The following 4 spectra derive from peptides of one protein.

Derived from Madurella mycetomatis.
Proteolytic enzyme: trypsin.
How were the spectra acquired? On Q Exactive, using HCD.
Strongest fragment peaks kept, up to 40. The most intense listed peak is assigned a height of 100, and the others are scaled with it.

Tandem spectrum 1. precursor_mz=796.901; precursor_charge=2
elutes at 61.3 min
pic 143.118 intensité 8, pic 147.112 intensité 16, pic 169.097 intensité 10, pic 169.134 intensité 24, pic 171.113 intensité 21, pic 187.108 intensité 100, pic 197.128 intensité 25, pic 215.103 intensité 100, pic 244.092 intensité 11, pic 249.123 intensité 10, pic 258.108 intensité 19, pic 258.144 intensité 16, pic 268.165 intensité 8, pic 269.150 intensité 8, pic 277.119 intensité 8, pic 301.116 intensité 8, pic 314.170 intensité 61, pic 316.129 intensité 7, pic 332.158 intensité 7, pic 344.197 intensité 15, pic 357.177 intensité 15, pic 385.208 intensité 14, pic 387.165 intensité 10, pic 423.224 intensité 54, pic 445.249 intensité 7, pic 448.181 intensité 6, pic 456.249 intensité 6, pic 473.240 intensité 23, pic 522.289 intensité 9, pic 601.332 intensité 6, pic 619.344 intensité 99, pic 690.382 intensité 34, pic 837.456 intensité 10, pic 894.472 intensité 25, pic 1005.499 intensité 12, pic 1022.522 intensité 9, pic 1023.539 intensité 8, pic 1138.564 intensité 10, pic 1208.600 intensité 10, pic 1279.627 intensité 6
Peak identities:
* 215.103 = b2
* 187.108 = a2
* 619.344 = y5
* 314.170 = b3
* 423.224 = y3
* 690.382 = y6
* 197.128 = PV internal
* 894.472 = y8
* 169.134 = PV-CO internal
* 473.240 = PVFE internal
* 171.113 = VA internal
* 258.108 = AAD internal
* 147.112 = y1
* 258.144 = y2-H2O
* 357.177 = VAAD internal
* 344.197 = PVF internal
* 385.208 = b4
* 1005.499 = y9-NH3
* 244.092 = DQ internal
* 1208.600 = y11
* 249.123 = FE-CO internal
* 837.456 = y7
* 169.097 = AP internal
* 522.289 = y4
* 1022.522 = y9
* 143.118 = VA-CO internal
* 277.119 = FE internal
* 301.116 = DQG internal
* 268.165 = APV internal
* 1279.627 = y12
* 456.249 = b5
* 448.181 = DQGF internal
* 601.332 = y5-H2O
Plausible peptides:
- DVVAADQGFAPVFEK	near certain

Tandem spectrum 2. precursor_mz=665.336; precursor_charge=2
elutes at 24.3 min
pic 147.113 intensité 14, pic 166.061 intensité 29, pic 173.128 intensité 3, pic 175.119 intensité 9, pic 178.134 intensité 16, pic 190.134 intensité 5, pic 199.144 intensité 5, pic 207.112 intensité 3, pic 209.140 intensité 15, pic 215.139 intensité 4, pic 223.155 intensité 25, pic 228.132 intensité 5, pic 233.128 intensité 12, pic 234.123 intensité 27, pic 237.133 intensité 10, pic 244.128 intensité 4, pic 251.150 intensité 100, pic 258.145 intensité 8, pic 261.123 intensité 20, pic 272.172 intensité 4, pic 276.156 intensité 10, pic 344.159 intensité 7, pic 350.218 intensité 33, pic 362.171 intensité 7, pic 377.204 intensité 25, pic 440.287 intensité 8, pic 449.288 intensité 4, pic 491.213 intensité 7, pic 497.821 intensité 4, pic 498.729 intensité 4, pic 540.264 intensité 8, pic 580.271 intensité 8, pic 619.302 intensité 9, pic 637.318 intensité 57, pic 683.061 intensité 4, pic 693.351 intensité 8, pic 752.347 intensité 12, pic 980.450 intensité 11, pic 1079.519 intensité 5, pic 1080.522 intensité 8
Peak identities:
* 251.150 = b2
* 637.318 = y5
* 350.218 = b3
* 223.155 = a2
* 377.204 = y3
* 261.123 = PY internal
* 209.140 = HV-CO internal
* 147.113 = y1
* 233.128 = PY-CO internal
* 752.347 = y6
* 980.450 = y8
* 276.156 = y2
* 237.133 = HV internal
* 619.302 = y5-H2O
* 258.145 = y2-H2O
* 540.264 = y4
* 693.351 = b6
* 362.171 = PYT internal
* 344.159 = PYT-H2O internal
* 491.213 = PYTE internal
* 1079.519 = y9
* 199.144 = VV internal
* 449.288 = b4
Plausible peptides:
- LHVVEDPYTEK	near certain

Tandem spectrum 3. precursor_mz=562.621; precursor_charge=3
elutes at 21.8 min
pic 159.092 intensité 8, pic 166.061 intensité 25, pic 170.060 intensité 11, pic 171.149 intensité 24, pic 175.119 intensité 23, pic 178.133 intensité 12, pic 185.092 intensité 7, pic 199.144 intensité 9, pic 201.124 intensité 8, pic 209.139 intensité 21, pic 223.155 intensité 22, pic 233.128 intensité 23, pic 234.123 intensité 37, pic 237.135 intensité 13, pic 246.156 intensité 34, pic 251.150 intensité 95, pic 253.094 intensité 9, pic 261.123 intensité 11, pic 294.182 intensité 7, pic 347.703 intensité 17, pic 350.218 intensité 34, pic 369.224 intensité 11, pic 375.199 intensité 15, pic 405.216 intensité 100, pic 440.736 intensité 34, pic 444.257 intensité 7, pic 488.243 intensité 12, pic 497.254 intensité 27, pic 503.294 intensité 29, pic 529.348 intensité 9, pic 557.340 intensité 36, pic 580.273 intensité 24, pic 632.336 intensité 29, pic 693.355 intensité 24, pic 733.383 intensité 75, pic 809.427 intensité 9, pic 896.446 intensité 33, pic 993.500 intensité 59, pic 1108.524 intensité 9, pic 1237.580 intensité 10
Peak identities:
* 251.150 = b2
* 733.383 = y6
* 993.500 = y8
* 350.218 = b3
* 246.156 = y2
* 896.446 = y7
* 632.336 = y5
* 503.294 = y4
* 497.254 = y8^2
* 693.355 = b6
* 171.149 = VV-CO internal
* 175.119 = y1
* 233.128 = PY-CO internal
* 223.155 = a2
* 209.139 = HV-CO internal
* 375.199 = y3
* 237.135 = HV internal
* 488.243 = y8-H2O^2
* 261.123 = PY internal
* 1237.580 = y10
* 1108.524 = y9
* 199.144 = VV internal
Plausible peptides:
- LHVVEDPYTEKEAR	near certain

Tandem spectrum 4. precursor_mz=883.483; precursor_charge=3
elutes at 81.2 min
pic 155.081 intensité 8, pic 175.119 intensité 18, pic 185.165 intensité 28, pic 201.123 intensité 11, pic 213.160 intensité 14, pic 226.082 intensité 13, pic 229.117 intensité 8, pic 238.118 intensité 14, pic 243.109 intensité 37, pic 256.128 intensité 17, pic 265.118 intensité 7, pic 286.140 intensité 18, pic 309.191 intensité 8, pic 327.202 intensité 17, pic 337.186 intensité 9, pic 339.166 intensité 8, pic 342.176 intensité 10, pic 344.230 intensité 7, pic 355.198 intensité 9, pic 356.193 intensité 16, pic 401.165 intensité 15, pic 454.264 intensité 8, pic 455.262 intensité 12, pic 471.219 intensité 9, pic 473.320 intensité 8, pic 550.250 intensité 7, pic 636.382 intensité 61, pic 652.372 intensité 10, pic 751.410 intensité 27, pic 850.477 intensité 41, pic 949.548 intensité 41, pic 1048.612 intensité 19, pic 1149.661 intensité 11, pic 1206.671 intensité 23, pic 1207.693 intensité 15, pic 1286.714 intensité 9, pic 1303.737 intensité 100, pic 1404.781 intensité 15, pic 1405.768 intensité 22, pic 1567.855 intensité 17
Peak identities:
* 1303.737 = y12
* 636.382 = y5
* 850.477 = y7
* 949.548 = y8
* 243.109 = NQ internal
* 185.165 = a2
* 751.410 = y6
* 1048.612 = y9
* 286.140 = IDG internal
* 175.119 = y1
* 327.202 = b3
* 256.128 = TPG internal
* 1567.855 = y14
* 356.193 = NQL internal
* 401.165 = DIDG internal
* 1404.781 = y13
* 213.160 = b2
* 238.118 = TPG-H2O internal
* 455.262 = b4
* 201.123 = TV internal
* 1149.661 = y10
* 652.372 = y12^2
* 342.176 = VNQ internal
* 1286.714 = y12-NH3
* 471.219 = NQLD internal
* 355.198 = PGTV internal
* 454.264 = PGTVV internal
* 473.320 = y4
* 229.117 = LD internal
* 155.081 = PG internal
* 309.191 = b3-H2O
* 265.118 = YT internal
Plausible peptides:
- LVNQLDIDGLYTPGTVVVDYLGKR	near certain

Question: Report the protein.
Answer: Clustered mitochondria protein homolog (CLU1, A0A175VY37).

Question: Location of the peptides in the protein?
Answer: LHVVEDPYTEK (118-128), LHVVEDPYTEKEAR (118-131), LVNQLDIDGLYTPGTVVVDYLGKR (451-474), DVVAADQGFAPVFEK (504-518).

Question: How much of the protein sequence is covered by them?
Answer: 53 of 1290 residues (4%).